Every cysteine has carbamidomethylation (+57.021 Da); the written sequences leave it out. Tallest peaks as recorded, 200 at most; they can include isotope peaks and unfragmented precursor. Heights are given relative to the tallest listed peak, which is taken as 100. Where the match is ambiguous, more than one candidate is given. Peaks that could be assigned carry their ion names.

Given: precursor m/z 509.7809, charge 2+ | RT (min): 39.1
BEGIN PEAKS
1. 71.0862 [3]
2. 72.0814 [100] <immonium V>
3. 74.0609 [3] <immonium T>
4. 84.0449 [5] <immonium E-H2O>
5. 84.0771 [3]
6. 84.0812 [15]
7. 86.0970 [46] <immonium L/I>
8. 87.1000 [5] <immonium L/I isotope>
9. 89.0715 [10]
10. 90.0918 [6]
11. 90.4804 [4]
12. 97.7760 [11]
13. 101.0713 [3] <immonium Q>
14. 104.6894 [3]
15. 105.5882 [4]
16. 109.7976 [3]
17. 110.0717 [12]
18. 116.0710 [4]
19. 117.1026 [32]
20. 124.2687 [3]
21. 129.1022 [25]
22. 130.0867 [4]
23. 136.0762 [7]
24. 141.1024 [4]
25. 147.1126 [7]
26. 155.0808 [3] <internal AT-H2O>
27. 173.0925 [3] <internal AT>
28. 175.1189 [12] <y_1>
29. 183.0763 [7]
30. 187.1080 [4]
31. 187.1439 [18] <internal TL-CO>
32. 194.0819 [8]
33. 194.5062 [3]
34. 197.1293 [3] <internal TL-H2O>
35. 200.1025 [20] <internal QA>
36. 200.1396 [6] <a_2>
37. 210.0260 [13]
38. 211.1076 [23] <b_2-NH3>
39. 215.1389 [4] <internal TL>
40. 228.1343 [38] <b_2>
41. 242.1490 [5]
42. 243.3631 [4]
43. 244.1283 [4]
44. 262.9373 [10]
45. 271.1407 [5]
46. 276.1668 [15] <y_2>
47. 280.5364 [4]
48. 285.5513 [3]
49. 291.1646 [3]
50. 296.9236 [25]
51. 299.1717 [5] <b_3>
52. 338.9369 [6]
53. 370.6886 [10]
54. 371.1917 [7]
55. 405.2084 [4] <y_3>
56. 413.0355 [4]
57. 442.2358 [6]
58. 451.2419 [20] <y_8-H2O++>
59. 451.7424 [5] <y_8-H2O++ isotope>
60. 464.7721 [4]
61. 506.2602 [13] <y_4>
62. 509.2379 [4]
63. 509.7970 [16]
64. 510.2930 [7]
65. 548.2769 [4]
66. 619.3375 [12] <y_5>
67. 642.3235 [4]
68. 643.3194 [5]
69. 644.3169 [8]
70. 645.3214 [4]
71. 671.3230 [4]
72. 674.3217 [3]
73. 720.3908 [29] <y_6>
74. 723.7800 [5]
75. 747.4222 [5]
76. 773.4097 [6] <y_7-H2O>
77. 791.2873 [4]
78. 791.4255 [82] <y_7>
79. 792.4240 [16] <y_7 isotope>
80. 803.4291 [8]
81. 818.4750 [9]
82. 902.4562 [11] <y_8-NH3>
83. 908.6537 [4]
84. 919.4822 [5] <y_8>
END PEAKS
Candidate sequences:
  VQATLTETR | 0.99
Modified residues: none; Bond coverage: 8 of 8; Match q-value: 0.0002; Precursor neutral mass: 1017.547 Da; Order not shown by the fragments: none

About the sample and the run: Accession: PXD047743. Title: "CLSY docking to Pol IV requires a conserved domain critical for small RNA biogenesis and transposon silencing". The biological source of the sample is Arabidopsis thaliana. Recorded for this sample: material: flowers, immunoprecipitated. Peptides were produced with trypsin as the protease. Instrument for these spectra: Q Exactive.